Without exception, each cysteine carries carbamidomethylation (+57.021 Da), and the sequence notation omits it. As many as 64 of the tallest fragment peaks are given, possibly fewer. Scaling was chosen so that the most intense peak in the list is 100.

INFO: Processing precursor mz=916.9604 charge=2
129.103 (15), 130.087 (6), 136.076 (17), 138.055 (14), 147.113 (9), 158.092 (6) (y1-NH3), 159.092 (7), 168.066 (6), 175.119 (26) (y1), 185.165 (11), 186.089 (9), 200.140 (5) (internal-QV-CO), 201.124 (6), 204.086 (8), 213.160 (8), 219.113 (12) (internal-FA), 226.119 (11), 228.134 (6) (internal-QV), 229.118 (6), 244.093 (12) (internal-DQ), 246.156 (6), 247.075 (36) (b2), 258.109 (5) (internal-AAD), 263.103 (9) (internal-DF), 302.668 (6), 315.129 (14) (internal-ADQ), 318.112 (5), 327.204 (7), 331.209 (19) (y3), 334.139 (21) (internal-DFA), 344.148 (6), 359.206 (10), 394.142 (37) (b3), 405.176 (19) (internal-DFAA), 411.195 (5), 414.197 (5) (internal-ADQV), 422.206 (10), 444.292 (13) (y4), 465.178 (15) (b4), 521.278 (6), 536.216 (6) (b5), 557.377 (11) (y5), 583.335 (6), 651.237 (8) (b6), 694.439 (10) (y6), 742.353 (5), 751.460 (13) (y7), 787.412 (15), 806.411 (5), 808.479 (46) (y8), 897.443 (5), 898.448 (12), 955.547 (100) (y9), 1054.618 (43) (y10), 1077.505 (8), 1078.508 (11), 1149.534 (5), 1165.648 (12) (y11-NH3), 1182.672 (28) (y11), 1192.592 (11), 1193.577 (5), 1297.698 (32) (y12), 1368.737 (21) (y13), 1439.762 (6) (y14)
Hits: {"MDFAADQVFGGHLLGVR": "confident, 99%"}
Modifications: none | Elemental formula: C82H125N23O23S | Theoretical neutral mass: 1831.9039 Da | Explained intensity: 68% | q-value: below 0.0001 | Species: Echinococcus multilocularis | Order not shown by the fragments: M1-D2, G15-V16

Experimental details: Material from Echinococcus multilocularis was analysed. Sample conditions: material: metacestode vesicle tissue; method: nanoLC C18, Q Exactive, data-dependent label-free. Proteins were digested with trypsin. Fragmentation: HCD.